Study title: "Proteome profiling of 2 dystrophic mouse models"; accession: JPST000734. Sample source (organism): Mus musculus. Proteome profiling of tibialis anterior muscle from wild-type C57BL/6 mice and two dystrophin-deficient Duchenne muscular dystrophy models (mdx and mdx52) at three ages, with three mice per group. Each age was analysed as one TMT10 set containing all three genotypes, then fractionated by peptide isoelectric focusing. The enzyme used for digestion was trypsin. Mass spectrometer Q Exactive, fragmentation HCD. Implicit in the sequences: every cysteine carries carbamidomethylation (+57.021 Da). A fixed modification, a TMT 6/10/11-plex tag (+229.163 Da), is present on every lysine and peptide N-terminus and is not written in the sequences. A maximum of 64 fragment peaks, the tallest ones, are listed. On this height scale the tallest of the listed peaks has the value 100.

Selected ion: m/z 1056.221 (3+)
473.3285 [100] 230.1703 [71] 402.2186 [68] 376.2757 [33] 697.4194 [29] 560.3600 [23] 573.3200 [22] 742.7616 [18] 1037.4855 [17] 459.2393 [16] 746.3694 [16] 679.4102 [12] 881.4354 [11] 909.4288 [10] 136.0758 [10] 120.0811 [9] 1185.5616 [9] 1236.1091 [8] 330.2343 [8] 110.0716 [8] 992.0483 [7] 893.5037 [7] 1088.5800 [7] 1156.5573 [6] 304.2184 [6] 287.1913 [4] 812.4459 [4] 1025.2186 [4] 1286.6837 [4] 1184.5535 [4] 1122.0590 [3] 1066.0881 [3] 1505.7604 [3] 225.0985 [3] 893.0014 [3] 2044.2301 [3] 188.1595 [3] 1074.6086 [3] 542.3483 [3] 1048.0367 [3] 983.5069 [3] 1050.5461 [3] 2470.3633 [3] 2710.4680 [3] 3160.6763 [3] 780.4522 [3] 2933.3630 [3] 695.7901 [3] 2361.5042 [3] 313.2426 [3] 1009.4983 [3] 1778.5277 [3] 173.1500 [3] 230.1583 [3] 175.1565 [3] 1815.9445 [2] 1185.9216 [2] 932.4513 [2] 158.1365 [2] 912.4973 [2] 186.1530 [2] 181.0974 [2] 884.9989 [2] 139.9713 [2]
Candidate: GDGPW(+3.99)YQFPTPEKEFIDHSPK (0.90)
Mods: oxidation to kynurenine on W5; Formula: C139[13C]12H219N30[15N]3O41; Matched intensity: 74%; Bond coverage: 15 of 20; Species: Mus musculus; Residues whose order the peaks leave open: P4-W5, P9-T10, P11-K13, F15-I16
Marked peaks: 110.0716 -> H immonium, 120.0811 -> F immonium, 136.0758 -> Y immonium, 225.0985 -> internal-HS, 230.1703 -> cleaved tag, 287.1913 -> b_1+, 376.2757 -> y_1+, 402.2186 -> b_2+, 459.2393 -> b_3+, 473.3285 -> y_2+, 542.3483 -> y_3-H2O+, 560.3600 -> y_3+, 679.4102 -> y_4-H2O+, 697.4194 -> y_4+, 746.3694 -> b_5+, 812.4459 -> y_5+, 881.4354 -> a_6+, 893.0014 -> y_11++, 909.4288 -> b_6+, 983.5069 -> b_13++, 992.0483 -> y_13++, 1009.4983 -> a_7+, 1037.4855 -> b_7+, 1048.0367 -> b_14++, 1050.5461 -> precursor-NH3+++, 1156.5573 -> a_8+, 1184.5535 -> b_8+